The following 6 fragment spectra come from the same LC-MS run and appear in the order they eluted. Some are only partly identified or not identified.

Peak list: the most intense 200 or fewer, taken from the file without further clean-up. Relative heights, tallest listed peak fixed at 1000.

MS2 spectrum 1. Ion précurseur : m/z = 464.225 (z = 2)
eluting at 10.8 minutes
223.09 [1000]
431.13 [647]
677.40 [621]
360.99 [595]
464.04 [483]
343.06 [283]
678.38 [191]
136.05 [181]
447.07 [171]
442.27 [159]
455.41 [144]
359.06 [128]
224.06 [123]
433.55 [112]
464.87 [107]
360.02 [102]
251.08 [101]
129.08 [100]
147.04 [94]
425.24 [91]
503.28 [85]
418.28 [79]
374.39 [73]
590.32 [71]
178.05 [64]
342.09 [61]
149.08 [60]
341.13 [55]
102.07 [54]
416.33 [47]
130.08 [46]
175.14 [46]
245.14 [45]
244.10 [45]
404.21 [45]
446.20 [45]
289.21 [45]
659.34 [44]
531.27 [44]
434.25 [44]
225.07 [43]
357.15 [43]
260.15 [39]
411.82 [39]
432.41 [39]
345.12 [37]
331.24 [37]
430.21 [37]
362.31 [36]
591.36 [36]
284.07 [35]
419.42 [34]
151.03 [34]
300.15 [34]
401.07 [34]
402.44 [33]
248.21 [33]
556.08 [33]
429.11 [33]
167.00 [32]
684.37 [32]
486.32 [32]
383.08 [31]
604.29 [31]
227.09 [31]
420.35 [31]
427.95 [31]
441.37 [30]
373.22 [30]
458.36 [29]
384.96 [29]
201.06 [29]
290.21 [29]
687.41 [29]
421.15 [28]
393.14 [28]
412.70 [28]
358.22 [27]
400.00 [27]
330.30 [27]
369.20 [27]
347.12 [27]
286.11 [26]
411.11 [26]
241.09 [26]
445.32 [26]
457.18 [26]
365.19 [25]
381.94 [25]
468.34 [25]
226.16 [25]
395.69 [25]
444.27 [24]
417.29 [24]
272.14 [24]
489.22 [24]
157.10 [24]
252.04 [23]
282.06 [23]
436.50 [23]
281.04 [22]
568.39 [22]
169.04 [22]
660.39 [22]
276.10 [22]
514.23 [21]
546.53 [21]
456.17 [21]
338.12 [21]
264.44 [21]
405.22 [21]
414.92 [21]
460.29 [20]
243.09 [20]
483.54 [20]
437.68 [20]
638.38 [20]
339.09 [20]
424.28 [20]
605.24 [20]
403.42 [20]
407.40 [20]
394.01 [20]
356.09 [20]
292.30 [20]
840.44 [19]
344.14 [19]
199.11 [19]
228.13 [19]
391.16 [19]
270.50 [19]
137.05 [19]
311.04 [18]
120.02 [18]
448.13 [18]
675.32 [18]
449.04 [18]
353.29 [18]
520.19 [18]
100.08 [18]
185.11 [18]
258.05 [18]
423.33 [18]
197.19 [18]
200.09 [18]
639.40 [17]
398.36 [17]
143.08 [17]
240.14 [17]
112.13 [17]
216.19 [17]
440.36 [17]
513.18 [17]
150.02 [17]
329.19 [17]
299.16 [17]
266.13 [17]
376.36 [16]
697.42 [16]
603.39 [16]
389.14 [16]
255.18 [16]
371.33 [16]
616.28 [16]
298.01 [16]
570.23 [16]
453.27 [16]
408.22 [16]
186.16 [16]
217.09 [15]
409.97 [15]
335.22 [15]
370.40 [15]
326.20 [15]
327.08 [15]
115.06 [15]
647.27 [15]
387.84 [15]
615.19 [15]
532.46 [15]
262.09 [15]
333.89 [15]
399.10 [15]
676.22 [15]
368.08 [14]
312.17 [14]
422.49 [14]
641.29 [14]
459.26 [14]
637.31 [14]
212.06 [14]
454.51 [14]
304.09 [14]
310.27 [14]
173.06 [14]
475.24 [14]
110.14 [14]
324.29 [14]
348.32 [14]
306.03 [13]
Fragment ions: 147.04 y1, 260.15 y2, 503.28 y4, 590.32 y5, 677.40 y6, 251.08 b2, 338.12 b3, 425.24 b4, 129.08 y1-H2O, 659.34 y6-H2O, 223.09 a2, 455.41 prec-H2O++, 136.05 Y immonium, 591.36 y5 isotope, 678.38 y6 isotope
Rank 1: SYSSENIK
Estimated confidence: fairly confident, 95%
Close rivals: n/a

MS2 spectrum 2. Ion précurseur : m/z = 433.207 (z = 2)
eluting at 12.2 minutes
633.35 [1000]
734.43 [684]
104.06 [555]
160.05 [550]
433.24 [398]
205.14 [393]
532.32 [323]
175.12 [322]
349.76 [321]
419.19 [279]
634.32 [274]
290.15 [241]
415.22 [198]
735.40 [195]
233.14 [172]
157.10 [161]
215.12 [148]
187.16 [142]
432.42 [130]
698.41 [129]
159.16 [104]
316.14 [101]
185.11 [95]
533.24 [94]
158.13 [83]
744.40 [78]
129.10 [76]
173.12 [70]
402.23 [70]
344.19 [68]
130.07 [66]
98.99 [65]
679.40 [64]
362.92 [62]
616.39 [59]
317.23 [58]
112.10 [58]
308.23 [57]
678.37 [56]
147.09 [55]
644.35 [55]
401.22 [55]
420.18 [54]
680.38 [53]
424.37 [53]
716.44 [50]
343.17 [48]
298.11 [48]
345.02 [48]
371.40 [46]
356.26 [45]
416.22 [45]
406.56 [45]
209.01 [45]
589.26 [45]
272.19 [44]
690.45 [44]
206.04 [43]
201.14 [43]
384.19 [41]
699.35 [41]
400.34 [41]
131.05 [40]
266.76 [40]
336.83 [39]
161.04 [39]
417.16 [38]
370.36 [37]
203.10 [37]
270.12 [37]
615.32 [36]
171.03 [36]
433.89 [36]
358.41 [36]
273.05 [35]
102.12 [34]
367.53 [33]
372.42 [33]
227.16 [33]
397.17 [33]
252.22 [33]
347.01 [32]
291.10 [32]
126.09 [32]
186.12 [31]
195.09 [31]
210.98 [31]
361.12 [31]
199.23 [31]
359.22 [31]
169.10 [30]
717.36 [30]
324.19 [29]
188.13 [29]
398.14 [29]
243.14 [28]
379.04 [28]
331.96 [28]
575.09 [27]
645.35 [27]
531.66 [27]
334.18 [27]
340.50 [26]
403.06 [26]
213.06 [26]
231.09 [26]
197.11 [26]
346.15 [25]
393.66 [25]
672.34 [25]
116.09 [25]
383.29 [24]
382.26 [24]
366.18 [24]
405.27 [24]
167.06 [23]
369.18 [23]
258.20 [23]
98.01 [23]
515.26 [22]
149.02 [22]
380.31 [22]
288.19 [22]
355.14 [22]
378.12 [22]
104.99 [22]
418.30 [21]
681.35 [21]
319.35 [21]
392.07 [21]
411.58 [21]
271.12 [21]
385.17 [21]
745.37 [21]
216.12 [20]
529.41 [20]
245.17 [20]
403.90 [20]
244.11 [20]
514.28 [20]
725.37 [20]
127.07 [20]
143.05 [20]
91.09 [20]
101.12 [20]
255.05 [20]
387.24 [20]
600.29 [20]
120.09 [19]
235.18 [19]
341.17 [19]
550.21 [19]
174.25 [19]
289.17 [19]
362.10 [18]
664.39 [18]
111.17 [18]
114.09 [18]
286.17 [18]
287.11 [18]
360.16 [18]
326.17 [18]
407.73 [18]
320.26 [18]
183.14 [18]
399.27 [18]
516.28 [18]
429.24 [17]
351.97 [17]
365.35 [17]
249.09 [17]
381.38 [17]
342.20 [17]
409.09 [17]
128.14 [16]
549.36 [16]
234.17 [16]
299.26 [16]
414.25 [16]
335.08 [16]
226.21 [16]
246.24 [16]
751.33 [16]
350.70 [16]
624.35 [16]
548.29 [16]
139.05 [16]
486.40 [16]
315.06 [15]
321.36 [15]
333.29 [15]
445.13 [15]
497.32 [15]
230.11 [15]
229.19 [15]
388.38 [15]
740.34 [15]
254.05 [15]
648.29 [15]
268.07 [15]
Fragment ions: 175.12 y1, 290.15 y2, 419.19 y3, 532.32 y4, 633.35 y5, 734.43 y6, 233.14 b2, 334.18 b3, 157.10 y1-H2O, 716.44 y6-H2O, 215.12 b2-H2O, 316.14 b3-H2O, 205.14 a2, 420.18 y3 isotope, 533.24 y4 isotope, 634.32 y5 isotope, 735.40 y6 isotope
Rank 1: MTTLEDR
Estimated confidence: fairly confident, 95%
Close rivals: n/a

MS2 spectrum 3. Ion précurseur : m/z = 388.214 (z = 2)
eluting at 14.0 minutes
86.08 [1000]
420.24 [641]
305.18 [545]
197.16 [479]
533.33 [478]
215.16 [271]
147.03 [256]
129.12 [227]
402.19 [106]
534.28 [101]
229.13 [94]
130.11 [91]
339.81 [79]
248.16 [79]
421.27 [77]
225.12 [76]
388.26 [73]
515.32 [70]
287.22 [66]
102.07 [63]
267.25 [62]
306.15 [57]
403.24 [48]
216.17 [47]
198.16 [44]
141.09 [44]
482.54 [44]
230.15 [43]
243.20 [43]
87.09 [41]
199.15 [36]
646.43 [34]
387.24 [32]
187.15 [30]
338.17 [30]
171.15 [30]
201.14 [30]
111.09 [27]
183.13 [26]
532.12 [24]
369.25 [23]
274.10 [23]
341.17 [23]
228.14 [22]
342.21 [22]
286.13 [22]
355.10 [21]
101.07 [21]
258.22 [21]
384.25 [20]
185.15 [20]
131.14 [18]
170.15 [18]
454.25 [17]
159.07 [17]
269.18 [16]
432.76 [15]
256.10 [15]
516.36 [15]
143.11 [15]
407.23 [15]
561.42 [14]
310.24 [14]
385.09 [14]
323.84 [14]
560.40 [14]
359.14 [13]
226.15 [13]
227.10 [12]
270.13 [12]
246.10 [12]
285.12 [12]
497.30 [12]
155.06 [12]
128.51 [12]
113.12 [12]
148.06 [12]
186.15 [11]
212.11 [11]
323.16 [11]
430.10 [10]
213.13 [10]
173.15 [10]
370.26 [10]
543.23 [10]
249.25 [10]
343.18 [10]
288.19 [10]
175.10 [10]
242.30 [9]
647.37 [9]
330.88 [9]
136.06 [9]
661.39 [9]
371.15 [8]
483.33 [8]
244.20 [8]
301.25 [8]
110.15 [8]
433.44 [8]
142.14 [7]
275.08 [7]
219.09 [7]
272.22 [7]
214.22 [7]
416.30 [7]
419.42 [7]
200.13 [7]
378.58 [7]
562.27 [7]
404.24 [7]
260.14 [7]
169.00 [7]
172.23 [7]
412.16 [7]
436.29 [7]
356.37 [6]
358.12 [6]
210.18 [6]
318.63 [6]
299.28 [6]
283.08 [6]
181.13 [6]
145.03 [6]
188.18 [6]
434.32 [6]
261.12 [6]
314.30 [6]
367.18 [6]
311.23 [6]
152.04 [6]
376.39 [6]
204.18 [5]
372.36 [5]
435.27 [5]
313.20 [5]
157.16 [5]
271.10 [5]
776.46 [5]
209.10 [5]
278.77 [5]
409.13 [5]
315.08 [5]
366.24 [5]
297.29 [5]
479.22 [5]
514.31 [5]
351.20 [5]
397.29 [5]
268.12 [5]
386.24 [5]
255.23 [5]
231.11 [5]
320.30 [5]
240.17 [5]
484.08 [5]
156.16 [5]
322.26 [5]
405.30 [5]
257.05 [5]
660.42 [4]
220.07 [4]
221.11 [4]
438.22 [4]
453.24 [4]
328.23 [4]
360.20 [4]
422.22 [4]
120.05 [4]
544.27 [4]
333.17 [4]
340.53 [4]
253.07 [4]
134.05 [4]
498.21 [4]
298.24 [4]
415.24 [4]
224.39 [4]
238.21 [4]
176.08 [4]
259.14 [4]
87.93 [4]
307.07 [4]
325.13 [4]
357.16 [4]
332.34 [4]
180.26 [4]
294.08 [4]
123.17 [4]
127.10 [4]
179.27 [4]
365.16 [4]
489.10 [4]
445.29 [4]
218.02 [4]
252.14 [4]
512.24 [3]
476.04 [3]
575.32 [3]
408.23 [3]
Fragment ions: 147.03 y1, 248.16 y2, 305.18 y3, 420.24 y4, 533.33 y5, 646.43 y6, 243.20 b2, 129.12 y1-H2O, 287.22 y3-H2O, 402.19 y4-H2O, 515.32 y5-H2O, 225.12 b2-H2O, 338.17 b3-H2O, 102.07 a1, 215.16 a2, 86.08 L/I immonium, 421.27 y4 isotope, 516.36 y5-H2O isotope, 534.28 y5 isotope, 647.37 y6 isotope
Rank 1: ELLDGTK
Estimated confidence: fairly confident, 95%
Close rivals: n/a

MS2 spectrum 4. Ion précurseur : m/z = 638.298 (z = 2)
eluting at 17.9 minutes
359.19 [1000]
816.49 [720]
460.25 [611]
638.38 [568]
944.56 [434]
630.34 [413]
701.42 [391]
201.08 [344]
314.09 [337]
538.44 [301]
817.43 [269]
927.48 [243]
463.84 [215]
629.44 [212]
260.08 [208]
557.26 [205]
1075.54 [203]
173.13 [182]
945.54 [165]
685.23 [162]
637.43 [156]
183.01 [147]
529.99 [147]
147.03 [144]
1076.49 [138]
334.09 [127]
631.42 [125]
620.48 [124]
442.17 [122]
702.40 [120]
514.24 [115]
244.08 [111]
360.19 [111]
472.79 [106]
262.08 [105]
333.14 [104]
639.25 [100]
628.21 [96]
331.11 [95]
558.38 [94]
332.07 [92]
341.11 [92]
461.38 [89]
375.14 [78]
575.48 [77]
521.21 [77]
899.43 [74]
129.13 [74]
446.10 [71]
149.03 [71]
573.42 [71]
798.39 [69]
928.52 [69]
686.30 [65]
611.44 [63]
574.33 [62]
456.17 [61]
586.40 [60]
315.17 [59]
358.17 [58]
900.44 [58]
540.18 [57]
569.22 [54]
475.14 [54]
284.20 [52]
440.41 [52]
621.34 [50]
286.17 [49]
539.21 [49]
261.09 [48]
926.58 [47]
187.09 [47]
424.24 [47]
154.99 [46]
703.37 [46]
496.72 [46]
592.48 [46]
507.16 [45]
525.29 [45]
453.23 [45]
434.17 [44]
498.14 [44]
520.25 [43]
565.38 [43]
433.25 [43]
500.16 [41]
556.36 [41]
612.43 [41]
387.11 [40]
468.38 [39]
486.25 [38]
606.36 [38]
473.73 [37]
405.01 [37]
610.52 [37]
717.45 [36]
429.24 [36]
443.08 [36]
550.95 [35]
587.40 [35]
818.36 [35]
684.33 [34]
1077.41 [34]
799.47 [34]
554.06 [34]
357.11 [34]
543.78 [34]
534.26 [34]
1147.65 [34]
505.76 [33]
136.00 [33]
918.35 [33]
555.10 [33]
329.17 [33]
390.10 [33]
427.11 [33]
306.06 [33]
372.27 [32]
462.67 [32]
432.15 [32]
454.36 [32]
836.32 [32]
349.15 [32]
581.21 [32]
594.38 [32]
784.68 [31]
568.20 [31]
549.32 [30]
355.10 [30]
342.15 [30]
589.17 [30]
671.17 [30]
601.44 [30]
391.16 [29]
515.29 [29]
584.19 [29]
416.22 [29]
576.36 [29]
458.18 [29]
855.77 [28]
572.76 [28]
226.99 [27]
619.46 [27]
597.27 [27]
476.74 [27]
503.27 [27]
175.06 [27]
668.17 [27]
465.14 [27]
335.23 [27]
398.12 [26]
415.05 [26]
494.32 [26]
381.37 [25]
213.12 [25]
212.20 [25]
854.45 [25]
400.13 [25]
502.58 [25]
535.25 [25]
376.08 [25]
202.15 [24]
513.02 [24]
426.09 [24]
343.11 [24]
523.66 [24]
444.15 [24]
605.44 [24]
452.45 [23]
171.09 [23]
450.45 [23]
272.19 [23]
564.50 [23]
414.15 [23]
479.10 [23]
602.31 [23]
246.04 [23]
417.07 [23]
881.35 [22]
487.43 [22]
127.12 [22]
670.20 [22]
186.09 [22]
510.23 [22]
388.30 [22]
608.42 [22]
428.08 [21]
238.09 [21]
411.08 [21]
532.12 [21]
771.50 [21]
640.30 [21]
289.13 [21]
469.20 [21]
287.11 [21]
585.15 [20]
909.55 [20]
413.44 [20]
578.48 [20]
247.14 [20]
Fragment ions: -
Rank 1: no peptide assigned

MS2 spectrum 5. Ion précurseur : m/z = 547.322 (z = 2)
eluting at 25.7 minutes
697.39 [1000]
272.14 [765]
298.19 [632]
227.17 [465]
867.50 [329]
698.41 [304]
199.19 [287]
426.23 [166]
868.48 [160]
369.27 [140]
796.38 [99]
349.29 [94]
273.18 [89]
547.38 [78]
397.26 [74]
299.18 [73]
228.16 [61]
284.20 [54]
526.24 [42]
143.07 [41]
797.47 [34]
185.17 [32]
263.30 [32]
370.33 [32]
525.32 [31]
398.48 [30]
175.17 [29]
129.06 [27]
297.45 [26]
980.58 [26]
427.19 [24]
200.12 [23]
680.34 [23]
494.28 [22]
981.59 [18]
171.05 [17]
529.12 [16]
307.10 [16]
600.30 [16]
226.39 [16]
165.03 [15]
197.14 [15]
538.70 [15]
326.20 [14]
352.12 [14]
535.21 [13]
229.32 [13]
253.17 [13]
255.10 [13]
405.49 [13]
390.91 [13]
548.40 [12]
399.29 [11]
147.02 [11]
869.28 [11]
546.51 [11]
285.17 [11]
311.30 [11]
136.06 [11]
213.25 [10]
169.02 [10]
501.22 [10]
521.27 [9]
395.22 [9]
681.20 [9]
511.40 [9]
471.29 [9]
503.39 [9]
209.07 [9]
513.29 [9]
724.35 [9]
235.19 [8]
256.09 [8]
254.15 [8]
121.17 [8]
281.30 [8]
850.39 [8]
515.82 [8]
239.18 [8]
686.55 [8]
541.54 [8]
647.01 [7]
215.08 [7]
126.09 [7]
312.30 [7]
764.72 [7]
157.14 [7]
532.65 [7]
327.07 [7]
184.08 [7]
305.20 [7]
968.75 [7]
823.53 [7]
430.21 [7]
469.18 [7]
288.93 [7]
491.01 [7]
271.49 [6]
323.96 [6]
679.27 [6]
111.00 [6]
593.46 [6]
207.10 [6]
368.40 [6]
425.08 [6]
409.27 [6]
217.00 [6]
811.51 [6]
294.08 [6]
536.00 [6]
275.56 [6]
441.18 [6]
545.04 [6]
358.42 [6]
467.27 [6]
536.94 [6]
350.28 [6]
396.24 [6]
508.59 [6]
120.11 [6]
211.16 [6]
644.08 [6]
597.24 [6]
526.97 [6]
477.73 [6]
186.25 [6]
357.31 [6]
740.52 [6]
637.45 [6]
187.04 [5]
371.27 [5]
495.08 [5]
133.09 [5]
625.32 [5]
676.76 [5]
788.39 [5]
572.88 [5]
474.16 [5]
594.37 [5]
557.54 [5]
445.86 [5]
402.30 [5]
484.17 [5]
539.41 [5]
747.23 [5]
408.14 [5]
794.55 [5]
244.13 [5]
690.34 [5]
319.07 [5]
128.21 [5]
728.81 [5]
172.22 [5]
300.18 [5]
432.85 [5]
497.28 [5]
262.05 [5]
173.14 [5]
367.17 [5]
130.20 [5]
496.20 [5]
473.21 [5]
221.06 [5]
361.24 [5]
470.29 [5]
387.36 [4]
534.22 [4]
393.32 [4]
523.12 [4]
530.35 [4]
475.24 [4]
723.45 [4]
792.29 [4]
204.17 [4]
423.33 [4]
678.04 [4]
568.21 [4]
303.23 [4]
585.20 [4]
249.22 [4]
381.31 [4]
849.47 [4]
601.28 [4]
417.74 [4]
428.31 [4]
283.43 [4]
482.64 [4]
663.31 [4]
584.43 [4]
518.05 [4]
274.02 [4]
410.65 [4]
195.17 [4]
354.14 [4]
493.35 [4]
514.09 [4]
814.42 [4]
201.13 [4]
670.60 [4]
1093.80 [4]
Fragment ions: -
Rank 1: no peptide assigned

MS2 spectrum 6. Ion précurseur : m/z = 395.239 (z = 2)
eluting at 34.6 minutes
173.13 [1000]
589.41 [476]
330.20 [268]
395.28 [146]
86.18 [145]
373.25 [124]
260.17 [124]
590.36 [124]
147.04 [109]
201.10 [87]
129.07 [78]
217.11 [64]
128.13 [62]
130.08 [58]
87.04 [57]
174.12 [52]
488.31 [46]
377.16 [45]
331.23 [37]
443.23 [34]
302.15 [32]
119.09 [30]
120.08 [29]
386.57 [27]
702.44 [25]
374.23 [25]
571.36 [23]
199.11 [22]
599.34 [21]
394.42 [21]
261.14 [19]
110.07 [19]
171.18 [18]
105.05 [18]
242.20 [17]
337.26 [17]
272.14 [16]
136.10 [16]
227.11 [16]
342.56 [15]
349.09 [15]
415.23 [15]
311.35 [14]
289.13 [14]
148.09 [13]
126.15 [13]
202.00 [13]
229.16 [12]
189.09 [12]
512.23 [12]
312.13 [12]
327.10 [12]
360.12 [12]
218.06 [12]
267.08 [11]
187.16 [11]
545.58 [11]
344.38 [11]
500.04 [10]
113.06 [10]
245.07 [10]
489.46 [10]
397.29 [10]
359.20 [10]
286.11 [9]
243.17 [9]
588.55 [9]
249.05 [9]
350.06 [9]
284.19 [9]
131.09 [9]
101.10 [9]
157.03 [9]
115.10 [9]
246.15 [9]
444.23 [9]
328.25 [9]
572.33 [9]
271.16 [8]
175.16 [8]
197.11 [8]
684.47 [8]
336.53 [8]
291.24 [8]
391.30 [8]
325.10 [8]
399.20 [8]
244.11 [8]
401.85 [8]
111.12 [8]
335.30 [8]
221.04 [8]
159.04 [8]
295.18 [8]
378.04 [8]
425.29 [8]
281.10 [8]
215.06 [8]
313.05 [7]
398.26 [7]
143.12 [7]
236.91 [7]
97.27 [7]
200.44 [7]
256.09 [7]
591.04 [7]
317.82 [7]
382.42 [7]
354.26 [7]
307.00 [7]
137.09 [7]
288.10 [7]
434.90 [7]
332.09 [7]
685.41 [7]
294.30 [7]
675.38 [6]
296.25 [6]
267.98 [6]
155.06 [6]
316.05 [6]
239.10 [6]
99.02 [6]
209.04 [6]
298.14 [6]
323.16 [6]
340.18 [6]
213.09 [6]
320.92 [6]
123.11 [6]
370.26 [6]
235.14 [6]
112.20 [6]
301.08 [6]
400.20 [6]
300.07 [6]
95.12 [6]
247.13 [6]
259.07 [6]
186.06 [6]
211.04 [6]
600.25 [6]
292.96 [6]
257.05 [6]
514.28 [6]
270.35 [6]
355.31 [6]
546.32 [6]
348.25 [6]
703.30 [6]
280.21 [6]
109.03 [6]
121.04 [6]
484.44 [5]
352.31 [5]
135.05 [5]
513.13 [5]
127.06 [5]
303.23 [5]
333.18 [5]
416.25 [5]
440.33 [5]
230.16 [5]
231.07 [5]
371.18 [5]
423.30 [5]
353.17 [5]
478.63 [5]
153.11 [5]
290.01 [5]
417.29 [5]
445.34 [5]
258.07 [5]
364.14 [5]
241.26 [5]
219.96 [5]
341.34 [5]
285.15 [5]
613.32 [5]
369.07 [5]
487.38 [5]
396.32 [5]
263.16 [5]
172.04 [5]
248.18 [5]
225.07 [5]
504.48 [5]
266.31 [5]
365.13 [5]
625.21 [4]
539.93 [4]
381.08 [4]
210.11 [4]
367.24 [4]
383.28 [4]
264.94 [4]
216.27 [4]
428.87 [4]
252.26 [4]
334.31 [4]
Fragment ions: 147.04 y1, 260.17 y2, 373.25 y3, 488.31 y4, 589.41 y5, 702.44 y6, 201.10 b2, 302.15 b3, 129.07 y1-H2O, 571.36 y5-H2O, 173.13 a2, 86.18 L/I immonium, 374.23 y3 isotope, 489.46 y4 isotope, 572.33 y5-H2O isotope, 590.36 y5 isotope, 703.30 y6 isotope
Rank 1: SITDLLK
Estimated confidence: fairly confident, 95%
Close rivals: n/a

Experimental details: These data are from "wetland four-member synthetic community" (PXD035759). Conditions of this sample: organism: Ruminiclostridium cellulolyticum + Desulfovibrio vulgaris + Methanospirillum hungatei + Methanosaeta concilii; strain: H10 + Hildenborough + JF-1 + GP6; material: cells (quad-culture cell pellet); medium: modified VM medium with 10 g/L cellulose. The proteins underwent trypsin digestion. Spectra were acquired by HCD fragmentation; the instrument was LTQ Orbitrap Elite. Low-resolution MS/MS; allow 0.5 m/z on fragment masses.